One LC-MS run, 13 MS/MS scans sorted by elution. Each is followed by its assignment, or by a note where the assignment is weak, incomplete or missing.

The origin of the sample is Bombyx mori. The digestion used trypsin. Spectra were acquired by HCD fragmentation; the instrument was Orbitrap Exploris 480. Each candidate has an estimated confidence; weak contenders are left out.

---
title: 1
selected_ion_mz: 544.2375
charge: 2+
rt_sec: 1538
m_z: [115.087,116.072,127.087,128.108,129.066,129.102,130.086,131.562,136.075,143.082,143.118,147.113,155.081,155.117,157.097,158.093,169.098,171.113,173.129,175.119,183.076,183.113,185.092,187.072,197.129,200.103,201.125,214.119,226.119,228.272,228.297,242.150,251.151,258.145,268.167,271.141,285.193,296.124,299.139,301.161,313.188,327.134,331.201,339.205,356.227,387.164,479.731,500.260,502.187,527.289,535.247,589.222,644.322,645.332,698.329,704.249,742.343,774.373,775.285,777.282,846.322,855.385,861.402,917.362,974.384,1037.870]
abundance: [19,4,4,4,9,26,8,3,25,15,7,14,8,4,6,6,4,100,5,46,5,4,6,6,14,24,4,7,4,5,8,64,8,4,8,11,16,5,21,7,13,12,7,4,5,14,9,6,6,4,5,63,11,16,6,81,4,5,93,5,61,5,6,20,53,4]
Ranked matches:
* LGAAADSDN(-nh3)DR [likely]
Ion assignments:
* 175.119 = y1+
* 387.164 = y3+
* 502.187 = y4+
* 589.222 = y5+
* 704.249 = y6+
* 775.285 = y7+
* 846.322 = y8+
* 917.362 = y9+
* 974.384 = y10+
* 171.113 = b2+
* 242.150 = b3+
* 313.188 = b4+
* 158.093 = y1-NH3+
* 143.118 = a2+
* 285.193 = a4+
* 115.087 = internal-AA-CO
* 129.066 = internal-GA
* 143.082 = internal-AA
* 187.072 = internal-AD
* 200.103 = internal-GAA
* 214.119 = internal-AAA
* 271.141 = internal-GAAA

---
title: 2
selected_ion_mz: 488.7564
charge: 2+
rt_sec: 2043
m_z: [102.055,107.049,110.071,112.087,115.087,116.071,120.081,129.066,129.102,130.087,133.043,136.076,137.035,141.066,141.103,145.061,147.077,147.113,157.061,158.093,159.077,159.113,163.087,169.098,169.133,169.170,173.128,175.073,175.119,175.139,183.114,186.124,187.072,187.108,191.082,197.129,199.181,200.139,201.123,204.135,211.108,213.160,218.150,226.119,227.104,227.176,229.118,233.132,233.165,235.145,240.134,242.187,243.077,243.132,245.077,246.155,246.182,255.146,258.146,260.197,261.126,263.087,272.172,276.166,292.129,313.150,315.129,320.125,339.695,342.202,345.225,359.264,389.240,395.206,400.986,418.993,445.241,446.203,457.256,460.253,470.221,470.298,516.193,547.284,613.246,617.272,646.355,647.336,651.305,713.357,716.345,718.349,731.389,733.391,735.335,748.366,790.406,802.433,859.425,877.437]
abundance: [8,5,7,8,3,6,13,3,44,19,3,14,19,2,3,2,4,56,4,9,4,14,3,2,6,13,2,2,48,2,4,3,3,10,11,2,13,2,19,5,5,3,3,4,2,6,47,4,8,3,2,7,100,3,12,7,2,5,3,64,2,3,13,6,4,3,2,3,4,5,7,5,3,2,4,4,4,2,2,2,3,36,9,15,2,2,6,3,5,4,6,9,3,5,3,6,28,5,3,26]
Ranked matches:
* VSGSVSDAVR [confident]
Ion assignments:
* 175.119 = y1+
* 345.225 = y3+
* 460.253 = y4+
* 547.284 = y5+
* 646.355 = y6+
* 733.391 = y7+
* 790.406 = y8+
* 877.437 = y9+
* 187.108 = b2+
* 158.093 = y1-NH3+
* 859.425 = y9-H2O+
* 169.098 = b2-H2O+
* 226.119 = b3-H2O+
* 313.150 = b4-H2O+
* 159.113 = a2+
* 112.087 = immonium R-NH3

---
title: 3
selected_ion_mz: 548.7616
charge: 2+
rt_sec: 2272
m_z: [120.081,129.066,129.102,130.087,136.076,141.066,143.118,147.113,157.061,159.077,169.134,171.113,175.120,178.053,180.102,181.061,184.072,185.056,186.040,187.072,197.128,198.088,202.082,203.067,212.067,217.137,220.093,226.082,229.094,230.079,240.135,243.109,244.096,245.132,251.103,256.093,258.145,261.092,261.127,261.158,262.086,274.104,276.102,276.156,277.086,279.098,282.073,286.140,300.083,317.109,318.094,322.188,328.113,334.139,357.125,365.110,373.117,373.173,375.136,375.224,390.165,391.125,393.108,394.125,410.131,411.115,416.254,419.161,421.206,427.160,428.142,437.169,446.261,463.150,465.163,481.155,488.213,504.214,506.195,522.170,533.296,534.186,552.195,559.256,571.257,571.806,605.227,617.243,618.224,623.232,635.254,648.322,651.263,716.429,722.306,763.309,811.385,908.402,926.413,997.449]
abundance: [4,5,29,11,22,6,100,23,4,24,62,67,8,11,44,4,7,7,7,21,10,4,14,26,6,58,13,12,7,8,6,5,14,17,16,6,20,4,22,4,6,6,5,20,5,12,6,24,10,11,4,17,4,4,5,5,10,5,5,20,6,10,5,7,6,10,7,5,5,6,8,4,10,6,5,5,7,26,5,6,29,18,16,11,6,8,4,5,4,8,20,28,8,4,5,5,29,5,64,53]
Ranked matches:
* VADYDSAVEK [confident]
Ion assignments:
* 147.113 = y1+
* 276.156 = y2+
* 375.224 = y3+
* 446.261 = y4+
* 533.296 = y5+
* 648.322 = y6+
* 811.385 = y7+
* 926.413 = y8+
* 997.449 = y9+
* 171.113 = b2+
* 286.140 = b3+
* 651.263 = b6+
* 722.306 = b7+
* 129.102 = y1-H2O+
* 130.087 = y1-NH3+
* 908.402 = y8-H2O+
* 143.118 = a2+
* 258.145 = a3+
* 256.093 = internal-DSA-H2O
* 274.104 = internal-DSA
* 373.173 = internal-DSAV
* 394.125 = internal-DYD
* 437.169 = internal-YDSA
* 465.163 = internal-ADYD
* 481.155 = internal-DYDS
* 136.076 = immonium Y

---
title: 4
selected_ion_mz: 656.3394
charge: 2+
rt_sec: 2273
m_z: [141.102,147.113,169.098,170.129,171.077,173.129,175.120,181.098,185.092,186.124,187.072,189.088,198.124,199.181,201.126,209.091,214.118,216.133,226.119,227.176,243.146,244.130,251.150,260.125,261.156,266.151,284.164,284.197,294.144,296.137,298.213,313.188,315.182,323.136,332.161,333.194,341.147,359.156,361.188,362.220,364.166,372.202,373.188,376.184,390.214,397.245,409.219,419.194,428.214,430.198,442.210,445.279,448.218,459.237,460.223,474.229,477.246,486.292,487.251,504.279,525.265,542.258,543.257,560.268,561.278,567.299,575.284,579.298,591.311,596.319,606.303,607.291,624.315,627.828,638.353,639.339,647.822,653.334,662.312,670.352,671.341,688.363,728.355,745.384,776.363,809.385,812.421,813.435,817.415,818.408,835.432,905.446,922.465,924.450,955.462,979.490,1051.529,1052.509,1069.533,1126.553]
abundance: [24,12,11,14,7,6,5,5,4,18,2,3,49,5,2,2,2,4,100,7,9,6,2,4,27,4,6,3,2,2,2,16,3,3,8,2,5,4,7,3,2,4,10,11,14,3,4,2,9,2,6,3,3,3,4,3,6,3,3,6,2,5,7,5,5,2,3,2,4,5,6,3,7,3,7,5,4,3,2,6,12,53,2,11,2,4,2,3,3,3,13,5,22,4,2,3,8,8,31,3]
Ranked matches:
* GK(cam)FSFPSKDNK [possible]
* (cam)-GKFSFPSKDNK [unlikely]
Too few site-determining ions to place the modification firmly.
Ion assignments (top candidate):
* 147.113 = y1+
* 261.156 = y2+
* 376.184 = y3+
* 504.279 = y4+
* 591.311 = y5+
* 688.363 = y6+
* 835.432 = y7+
* 922.465 = y8+
* 1069.533 = y9+
* 627.828 = y10++
* 243.146 = b2+
* 390.214 = b3+
* 477.246 = b4+
* 624.315 = b5+
* 361.188 = b6++
* 1051.529 = b9+
* 244.130 = y2-NH3+
* 359.156 = y3-NH3+
* 487.251 = y4-NH3+
* 670.352 = y6-H2O+
* 671.341 = y6-NH3+
* 817.415 = y7-H2O+
* 818.408 = y7-NH3+
* 409.219 = y7-H2O++
* 905.446 = y8-NH3+
* 1052.509 = y9-NH3+
* 226.119 = b2-NH3+
* 372.202 = b3-H2O+
* 373.188 = b3-NH3+
* 459.237 = b4-H2O+
* 460.223 = b4-NH3+
* 606.303 = b5-H2O+
* 607.291 = b5-NH3+
* 362.220 = a3+
* 596.319 = a5+
* 647.822 = precursor-NH3++
* 185.092 = internal-PS
* 198.124 = internal-SK-H2O
* 216.133 = internal-SK
* 313.188 = internal-PSK
* 332.161 = internal-SFP
* 333.194 = internal-K(cam)F
* 419.194 = internal-SFPS
* 428.214 = internal-PSKD
* 542.258 = internal-PSKDN

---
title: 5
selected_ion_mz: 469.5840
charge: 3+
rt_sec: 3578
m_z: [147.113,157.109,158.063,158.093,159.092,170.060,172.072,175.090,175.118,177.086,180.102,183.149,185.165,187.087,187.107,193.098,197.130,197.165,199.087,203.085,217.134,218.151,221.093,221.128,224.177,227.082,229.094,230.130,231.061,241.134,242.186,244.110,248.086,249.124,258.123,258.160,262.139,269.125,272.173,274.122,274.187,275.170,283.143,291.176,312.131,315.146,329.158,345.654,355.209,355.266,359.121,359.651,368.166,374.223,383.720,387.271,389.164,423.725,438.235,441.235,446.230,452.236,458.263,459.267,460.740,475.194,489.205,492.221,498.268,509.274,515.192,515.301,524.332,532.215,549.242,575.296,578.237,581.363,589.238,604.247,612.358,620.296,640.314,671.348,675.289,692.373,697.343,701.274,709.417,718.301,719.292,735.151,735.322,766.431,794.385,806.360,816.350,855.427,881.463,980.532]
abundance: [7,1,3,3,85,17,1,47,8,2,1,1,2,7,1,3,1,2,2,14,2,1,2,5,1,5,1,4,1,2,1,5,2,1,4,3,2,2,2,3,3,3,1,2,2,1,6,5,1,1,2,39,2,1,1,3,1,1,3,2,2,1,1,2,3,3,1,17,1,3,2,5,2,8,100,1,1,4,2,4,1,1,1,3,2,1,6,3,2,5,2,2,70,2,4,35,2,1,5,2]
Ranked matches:
* KIIC(cam)PPGMAYGAK at M+1 [probable]
Ion assignments:
* 147.113 = y1+
* 218.151 = y2+
* 275.170 = y3+
* 438.235 = y4+
* 509.274 = y5+
* 640.314 = y6+
* 697.343 = y7+
* 794.385 = y8+
* 446.230 = y9++
* 242.186 = b2+
* 355.266 = b3+
* 515.301 = b4+
* 612.358 = b5+
* 709.417 = b6+
* 355.209 = b6++
* 766.431 = b7+
* 383.720 = b7++
* 224.177 = b2-H2O+
* 498.268 = b4-NH3+
* 692.373 = b6-NH3+

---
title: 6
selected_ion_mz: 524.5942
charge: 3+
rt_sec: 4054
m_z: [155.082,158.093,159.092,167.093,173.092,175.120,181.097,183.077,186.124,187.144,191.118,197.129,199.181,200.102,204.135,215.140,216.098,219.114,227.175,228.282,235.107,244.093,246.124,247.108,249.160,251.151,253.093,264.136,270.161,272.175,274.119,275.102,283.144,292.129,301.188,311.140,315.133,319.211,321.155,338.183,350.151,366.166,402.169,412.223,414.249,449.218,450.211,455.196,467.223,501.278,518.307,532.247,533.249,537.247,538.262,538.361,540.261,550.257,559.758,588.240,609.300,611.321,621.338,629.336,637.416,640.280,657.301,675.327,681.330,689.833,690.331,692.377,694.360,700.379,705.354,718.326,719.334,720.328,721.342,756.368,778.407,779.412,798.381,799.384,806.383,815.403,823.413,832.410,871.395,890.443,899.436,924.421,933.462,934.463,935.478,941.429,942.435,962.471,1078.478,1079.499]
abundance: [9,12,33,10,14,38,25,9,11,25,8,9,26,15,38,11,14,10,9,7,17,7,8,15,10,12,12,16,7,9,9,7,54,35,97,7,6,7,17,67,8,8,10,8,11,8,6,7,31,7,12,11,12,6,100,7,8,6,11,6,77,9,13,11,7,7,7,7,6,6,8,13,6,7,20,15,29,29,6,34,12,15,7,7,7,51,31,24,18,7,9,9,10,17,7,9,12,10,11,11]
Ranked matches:
* KVWSQADFAAEYR at M+1 [confident]
Ion assignments:
* 175.120 = y1+
* 338.183 = y2+
* 467.223 = y3+
* 538.262 = y4+
* 609.300 = y5+
* 756.368 = y6+
* 871.395 = y7+
* 942.435 = y8+
* 414.249 = b3+
* 501.278 = b4+
* 629.336 = b5+
* 700.379 = b6+
* 815.403 = b7+
* 962.471 = b8+
* 158.093 = y1-NH3+
* 321.155 = y2-NH3+
* 449.218 = y3-H2O+
* 924.421 = y8-H2O+
* 611.321 = b5-H2O+
* 798.381 = b7-NH3+
* 689.833 = b12-H2O++
* 315.133 = internal-QAD
* 159.092 = immonium W
* 690.331 = b12-H2O++ isotope
* 799.384 = b7-NH3+ isotope

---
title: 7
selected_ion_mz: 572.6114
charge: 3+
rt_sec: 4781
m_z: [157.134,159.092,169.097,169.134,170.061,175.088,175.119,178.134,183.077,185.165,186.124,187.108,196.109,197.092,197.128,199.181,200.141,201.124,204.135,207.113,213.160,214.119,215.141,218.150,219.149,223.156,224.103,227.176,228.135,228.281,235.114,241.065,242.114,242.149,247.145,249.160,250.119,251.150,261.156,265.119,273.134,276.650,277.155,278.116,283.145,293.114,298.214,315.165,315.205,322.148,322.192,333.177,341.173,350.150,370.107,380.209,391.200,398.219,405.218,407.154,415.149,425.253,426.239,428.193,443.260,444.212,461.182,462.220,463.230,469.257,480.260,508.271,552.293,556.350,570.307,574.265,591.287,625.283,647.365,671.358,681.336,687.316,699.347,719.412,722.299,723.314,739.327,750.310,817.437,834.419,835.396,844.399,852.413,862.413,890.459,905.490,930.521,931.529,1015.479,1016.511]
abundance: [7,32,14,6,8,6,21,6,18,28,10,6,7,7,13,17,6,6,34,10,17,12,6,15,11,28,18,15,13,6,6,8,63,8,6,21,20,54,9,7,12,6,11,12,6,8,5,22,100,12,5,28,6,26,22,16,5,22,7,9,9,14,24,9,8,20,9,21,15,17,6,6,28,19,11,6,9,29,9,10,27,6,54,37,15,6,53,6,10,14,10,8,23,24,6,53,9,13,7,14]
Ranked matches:
* HLFATEYLNYEEGK at M+2 [confident]
Ion assignments:
* 204.135 = y2+
* 333.177 = y3+
* 462.220 = y4+
* 625.283 = y5+
* 739.327 = y6+
* 852.413 = y7+
* 1015.479 = y8+
* 251.150 = b2+
* 398.219 = b3+
* 469.257 = b4+
* 570.307 = b5+
* 699.347 = b6+
* 862.413 = b7+
* 186.124 = y2-H2O+
* 187.108 = y2-NH3+
* 315.165 = y3-H2O+
* 444.212 = y4-H2O+
* 722.299 = y6-NH3+
* 380.209 = b3-H2O+
* 552.293 = b5-H2O+
* 276.650 = b5-H2O++
* 681.336 = b6-H2O+
* 341.173 = b6-H2O++
* 844.399 = b7-H2O+
* 223.156 = a2+
* 834.419 = a7+
* 391.200 = internal-YLN
* 407.154 = internal-NYE
* 277.155 = b5-H2O++ isotope

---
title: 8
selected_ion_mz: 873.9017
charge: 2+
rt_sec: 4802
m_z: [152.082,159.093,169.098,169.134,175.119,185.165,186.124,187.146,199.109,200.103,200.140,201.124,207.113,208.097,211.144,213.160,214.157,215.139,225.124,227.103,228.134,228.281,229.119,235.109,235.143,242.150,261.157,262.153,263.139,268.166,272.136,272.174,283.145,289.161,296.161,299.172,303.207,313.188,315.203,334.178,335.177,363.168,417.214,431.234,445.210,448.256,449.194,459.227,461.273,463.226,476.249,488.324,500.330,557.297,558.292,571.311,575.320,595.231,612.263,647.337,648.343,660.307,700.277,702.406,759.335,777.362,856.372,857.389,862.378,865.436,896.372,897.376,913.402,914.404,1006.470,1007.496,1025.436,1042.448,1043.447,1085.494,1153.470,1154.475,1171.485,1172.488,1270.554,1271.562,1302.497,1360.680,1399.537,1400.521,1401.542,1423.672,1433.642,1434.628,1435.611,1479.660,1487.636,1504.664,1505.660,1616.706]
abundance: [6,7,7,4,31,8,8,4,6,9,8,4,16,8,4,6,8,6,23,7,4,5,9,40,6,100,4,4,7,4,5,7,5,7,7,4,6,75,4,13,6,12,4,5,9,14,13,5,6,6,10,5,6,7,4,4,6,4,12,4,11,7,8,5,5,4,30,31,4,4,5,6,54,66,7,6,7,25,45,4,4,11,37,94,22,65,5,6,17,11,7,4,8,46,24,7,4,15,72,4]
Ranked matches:
* LQAYVEEGPFYC(cam)NR at M+1 [confident]
Ion assignments:
* 175.119 = y1+
* 289.161 = y2+
* 449.194 = y3+
* 612.263 = y4+
* 759.335 = y5+
* 856.372 = y6+
* 913.402 = y7+
* 1042.448 = y8+
* 1171.485 = y9+
* 1270.554 = y10+
* 1433.642 = y11+
* 1504.664 = y12+
* 242.150 = b2+
* 313.188 = b3+
* 476.249 = b4+
* 575.320 = b5+
* 272.136 = y2-NH3+
* 595.231 = y4-NH3+
* 896.372 = y7-NH3+
* 1153.470 = y9-H2O+
* 1154.475 = y9-NH3+
* 1487.636 = y12-NH3+
* 225.124 = b2-NH3+
* 296.161 = b3-NH3+
* 459.227 = b4-NH3+
* 558.292 = b5-NH3+
* 214.157 = a2+
* 448.256 = a4+
* 334.178 = internal-AYV
* 363.168 = internal-QAY
* 897.376 = y7-NH3+ isotope
* 914.404 = y7+ isotope
* 1043.447 = y8+ isotope
* 1172.488 = y9+ isotope
* 1271.562 = y10+ isotope
* 1505.660 = y12+ isotope

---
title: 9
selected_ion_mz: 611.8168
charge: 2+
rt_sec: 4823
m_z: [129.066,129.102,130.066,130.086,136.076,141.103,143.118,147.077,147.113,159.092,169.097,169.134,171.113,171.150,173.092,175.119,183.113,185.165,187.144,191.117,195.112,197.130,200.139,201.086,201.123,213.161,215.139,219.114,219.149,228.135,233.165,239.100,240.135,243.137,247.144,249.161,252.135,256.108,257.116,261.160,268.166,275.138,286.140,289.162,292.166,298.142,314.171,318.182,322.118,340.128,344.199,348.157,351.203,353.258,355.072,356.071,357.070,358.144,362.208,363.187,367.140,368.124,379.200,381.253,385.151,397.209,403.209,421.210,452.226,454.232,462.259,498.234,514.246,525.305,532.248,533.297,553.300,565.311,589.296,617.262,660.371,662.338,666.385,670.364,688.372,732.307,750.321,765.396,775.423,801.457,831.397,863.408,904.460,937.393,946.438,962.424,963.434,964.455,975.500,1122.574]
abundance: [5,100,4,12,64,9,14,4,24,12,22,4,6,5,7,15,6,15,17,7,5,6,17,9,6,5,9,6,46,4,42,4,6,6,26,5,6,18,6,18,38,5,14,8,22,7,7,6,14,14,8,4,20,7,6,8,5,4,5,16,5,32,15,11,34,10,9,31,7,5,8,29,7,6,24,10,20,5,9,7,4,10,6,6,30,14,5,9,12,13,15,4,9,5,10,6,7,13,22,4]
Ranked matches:
* VFAELEAVTDK at M+1 [probable]
Ion assignments:
* 147.113 = y1+
* 363.187 = y3+
* 462.259 = y4+
* 533.297 = y5+
* 662.338 = y6+
* 775.423 = y7+
* 904.460 = y8+
* 975.500 = y9+
* 1122.574 = y10+
* 247.144 = b2+
* 318.182 = b3+
* 129.102 = y1-H2O+
* 130.086 = y1-NH3+
* 219.149 = a2+

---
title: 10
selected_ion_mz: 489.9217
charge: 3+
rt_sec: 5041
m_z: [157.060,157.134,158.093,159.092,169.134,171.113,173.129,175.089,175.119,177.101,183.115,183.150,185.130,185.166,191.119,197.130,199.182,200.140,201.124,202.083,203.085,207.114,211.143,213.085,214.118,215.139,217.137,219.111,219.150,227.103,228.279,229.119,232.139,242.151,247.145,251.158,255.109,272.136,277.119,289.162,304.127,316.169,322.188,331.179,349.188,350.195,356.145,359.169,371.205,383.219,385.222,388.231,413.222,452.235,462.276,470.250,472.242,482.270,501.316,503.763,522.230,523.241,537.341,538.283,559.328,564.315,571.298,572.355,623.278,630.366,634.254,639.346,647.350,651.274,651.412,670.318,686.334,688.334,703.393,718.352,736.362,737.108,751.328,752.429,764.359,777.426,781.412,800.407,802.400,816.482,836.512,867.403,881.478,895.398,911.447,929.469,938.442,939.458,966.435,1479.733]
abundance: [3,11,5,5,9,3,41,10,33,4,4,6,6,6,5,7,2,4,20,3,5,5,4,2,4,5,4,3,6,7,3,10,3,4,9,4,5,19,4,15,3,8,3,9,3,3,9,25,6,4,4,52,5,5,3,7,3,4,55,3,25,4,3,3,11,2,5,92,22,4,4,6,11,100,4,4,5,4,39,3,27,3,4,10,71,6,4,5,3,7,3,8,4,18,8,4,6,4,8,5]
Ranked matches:
* RSDYELMALVNR at M+1 [confident]
Ion assignments:
* 175.119 = y1+
* 289.162 = y2+
* 388.231 = y3+
* 501.316 = y4+
* 251.158 = y4++
* 572.355 = y5+
* 703.393 = y6+
* 816.482 = y7+
* 359.169 = b3+
* 522.230 = b4+
* 651.274 = b5+
* 764.359 = b6+
* 895.398 = b7+
* 966.435 = b8+
* 158.093 = y1-NH3+
* 272.136 = y2-NH3+
* 371.205 = y3-NH3+
* 634.254 = b5-NH3+
* 623.278 = a5+
* 736.362 = a6+
* 867.403 = a7+
* 938.442 = a8+
* 157.134 = internal-AL-CO
* 175.089 = internal-MA-CO
* 185.130 = internal-AL
* 203.085 = internal-MA
* 214.118 = internal-VN
* 316.169 = internal-LMA

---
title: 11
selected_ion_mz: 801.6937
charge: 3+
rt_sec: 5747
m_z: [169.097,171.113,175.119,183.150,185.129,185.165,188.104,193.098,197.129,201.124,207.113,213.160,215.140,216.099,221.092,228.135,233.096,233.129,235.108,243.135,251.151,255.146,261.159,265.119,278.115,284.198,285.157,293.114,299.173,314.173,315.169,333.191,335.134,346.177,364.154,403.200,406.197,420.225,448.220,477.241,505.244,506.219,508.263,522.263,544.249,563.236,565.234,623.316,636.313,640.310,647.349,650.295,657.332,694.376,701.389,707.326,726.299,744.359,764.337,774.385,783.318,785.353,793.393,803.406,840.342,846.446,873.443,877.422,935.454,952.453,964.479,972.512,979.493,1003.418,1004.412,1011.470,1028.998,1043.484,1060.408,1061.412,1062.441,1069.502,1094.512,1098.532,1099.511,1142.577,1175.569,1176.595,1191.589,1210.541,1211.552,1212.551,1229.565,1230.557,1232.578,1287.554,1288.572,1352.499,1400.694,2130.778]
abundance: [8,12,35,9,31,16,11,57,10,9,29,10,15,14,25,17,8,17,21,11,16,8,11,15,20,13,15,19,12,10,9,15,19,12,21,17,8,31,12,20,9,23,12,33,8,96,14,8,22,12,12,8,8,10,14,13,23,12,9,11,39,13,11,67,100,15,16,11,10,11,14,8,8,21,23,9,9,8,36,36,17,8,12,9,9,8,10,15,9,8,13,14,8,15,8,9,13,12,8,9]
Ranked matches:
* GYGGLGYGGLGYGGLGYGGYGGGC(cam)GR at M+1 [confident]
Ion assignments:
* 175.119 = y1+
* 506.219 = y5+
* 563.236 = y6+
* 726.299 = y7+
* 783.318 = y8+
* 840.342 = y9+
* 1003.418 = y10+
* 1060.408 = y11+
* 1230.557 = y13+
* 1287.554 = y14+
* 221.092 = b2+
* 278.115 = b3+
* 335.134 = b4+
* 448.220 = b5+
* 505.244 = b6+
* 952.453 = b11+
* 1229.565 = b14+
* 650.295 = b7-H2O+
* 707.326 = b8-H2O+
* 764.337 = b9-H2O+
* 877.422 = b10-H2O+
* 1211.552 = b14-H2O+
* 193.098 = a2+
* 420.225 = a5+
* 228.135 = internal-GGL
* 285.157 = internal-GGLG
* 1061.412 = y11+ isotope
* 1212.551 = b14-H2O+ isotope

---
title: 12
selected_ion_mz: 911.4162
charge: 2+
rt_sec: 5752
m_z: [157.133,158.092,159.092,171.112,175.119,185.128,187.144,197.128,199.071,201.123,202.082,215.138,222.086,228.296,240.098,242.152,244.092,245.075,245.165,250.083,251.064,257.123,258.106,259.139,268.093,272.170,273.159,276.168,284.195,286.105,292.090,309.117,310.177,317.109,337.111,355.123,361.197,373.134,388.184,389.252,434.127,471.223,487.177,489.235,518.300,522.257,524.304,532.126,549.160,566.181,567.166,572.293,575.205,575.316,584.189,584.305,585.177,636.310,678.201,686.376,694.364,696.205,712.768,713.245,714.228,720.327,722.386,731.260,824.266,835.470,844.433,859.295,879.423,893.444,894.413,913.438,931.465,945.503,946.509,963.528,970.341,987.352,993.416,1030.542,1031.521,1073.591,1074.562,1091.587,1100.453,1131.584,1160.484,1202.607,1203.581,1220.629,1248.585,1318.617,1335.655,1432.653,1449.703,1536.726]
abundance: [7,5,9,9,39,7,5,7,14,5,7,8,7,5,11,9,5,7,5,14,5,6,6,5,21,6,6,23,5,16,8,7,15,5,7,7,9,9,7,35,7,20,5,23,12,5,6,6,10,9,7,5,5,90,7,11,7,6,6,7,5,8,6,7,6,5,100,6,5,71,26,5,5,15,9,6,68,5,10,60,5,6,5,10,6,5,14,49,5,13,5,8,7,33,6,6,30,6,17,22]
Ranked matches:
* (ac)-ENSNDEQQLFGELTR [likely]
Ion assignments:
* 175.119 = y1+
* 276.168 = y2+
* 389.252 = y3+
* 518.300 = y4+
* 575.316 = y5+
* 722.386 = y6+
* 835.470 = y7+
* 963.528 = y8+
* 1091.587 = y9+
* 1220.629 = y10+
* 1335.655 = y11+
* 1449.703 = y12+
* 1536.726 = y13+
* 286.105 = b2+
* 373.134 = b3+
* 487.177 = b4+
* 1100.453 = b9+
* 158.092 = y1-NH3+
* 259.139 = y2-NH3+
* 946.509 = y8-NH3+
* 1074.562 = y9-NH3+
* 1202.607 = y10-H2O+
* 1318.617 = y11-NH3+
* 268.093 = b2-H2O+
* 355.123 = b3-H2O+
* 584.189 = b5-H2O+
* 585.177 = b5-NH3+
* 713.245 = b6-H2O+
* 714.228 = b6-NH3+
* 970.341 = b8-NH3+
* 258.106 = a2+
* 187.144 = internal-LT-CO
* 197.128 = internal-LT-H2O
* 202.082 = internal-NS
* 215.138 = internal-LT
* 242.152 = internal-QL
* 245.075 = internal-DE
* 257.123 = internal-QQ
* 317.109 = internal-SND

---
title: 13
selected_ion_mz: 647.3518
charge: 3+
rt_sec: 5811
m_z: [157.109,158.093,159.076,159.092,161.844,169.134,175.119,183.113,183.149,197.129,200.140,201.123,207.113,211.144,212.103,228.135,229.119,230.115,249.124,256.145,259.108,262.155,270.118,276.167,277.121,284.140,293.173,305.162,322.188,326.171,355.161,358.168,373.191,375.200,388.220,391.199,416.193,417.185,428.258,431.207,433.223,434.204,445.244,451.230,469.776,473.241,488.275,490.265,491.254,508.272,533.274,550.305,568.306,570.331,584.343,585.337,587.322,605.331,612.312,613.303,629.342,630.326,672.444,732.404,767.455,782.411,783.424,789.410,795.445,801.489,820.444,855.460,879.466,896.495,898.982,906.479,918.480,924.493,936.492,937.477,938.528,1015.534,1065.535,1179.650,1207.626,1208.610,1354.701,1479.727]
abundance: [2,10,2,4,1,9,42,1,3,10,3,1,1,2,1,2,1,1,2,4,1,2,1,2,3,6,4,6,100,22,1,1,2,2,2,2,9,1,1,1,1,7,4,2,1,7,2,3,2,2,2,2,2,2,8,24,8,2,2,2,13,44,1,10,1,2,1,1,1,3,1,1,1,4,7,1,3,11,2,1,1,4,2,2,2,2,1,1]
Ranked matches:
* AASALRPGAEPWFPLAER at M+1 [probable]
Ion assignments:
* 175.119 = y1+
* 375.200 = y3+
* 488.275 = y4+
* 585.337 = y5+
* 293.173 = y5++
* 732.404 = y6+
* 918.480 = y7+
* 1015.534 = y8+
* 508.272 = y8++
* 855.460 = y15++
* 898.982 = y16++
* 230.115 = b3+
* 570.331 = b6+
* 795.445 = b9+
* 924.493 = b10+
* 1207.626 = b12+
* 1354.701 = b13+
* 157.109 = y1-H2O+
* 158.093 = y1-NH3+
* 358.168 = y3-NH3+
* 568.306 = y5-NH3+
* 451.230 = y7-NH3++
* 212.103 = b3-H2O+
* 906.479 = b10-H2O+
* 767.455 = a9+
* 896.495 = a10+
* 355.161 = internal-PGAE
* 431.207 = internal-PWF
* 159.092 = immonium W